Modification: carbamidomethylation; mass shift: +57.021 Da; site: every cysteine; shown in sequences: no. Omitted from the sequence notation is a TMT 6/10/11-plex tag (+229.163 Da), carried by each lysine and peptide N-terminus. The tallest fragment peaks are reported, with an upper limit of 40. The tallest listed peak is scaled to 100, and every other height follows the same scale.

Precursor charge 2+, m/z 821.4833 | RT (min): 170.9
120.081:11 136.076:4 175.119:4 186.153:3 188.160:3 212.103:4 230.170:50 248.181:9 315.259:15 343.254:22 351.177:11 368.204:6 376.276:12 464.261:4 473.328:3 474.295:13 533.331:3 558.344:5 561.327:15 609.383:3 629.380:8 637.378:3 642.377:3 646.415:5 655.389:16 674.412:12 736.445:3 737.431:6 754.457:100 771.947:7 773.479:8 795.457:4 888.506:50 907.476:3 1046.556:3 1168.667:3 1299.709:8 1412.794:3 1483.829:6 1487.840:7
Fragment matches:
| m/z | ion |
|---|---|
| 212.103 | PN internal |
| 230.170 | whole tag |
| 315.259 | a(1) |
| 343.254 | b(1) |
| 368.204 | PNR internal |
| 474.295 | b(2) |
| 533.331 | a(3) |
| 561.327 | b(3) |
| 637.378 | PNRLGV internal |
| 646.415 | a(4) |
| 674.412 | b(4) |
| 737.431 | y(7)-NH3 |
| 754.457 | y(7) |
| 773.479 | b(5) |
| 888.506 | b(6) |
| 1168.667 | y(11) |
| 1299.709 | y(12) |
Match: IMSIVDPNRLGVV
How sure: confident
Competing matches: none in contention
Mods: only the fixed ones; Chemical formula: C70[13C]4H129N18[15N]O20S; Theoretical neutral mass: 1640.9487 Da; Precursor mass error: +2.1 ppm; Matched intensity: 71%; Backbone bonds with an ion: 6 of 12; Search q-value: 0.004; Source protein: Alpha-actinin-1 (ACTN1, P12814); Residues: 795-807; Neutral mass: 1640.952 Da; Order not fixed by the main ion series: P7-V13

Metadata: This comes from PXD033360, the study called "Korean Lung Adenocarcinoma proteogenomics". The sample was taken from Homo sapiens. The sample: material: lung tissue; clinical group: never-smoker lung adenocarcinoma without EGFR or ALK alteration; extract: tryptic peptides, high-pH reversed-phase fraction, global proteome; fraction: 24. Digestion: trypsin. Which instrument and fragmentation? Q Exactive and HCD.